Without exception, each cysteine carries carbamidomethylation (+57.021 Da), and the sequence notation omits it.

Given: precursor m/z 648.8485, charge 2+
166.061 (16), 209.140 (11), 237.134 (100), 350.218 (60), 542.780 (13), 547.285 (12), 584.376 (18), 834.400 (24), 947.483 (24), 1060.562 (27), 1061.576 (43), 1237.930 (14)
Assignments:
m/z 209.140: a2
m/z 237.134: b2
m/z 350.218: b3
m/z 547.285: y5
m/z 834.400: y8
m/z 947.483: y9
m/z 1060.562: y10
Top hit: VHLITADNTNAK (highly likely, 90%)
Molecular formula: C55H93N17O19
Monoisotopic mass: 1295.6834 Da
Error: -0.7 ppm
Matched intensity: 71%
Bonds covered: 4 of 11
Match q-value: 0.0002
Taxon: Bdellovibrio bacteriovorus

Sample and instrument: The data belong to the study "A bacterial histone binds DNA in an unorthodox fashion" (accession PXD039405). Recorded for this sample: organism: Bdellovibrio bacteriovorus; material: cells; extract: whole cell extract; method: Q Exactive, HCD, 120 min gradient. The digesting enzyme was trypsin. Fragmentation method: HCD.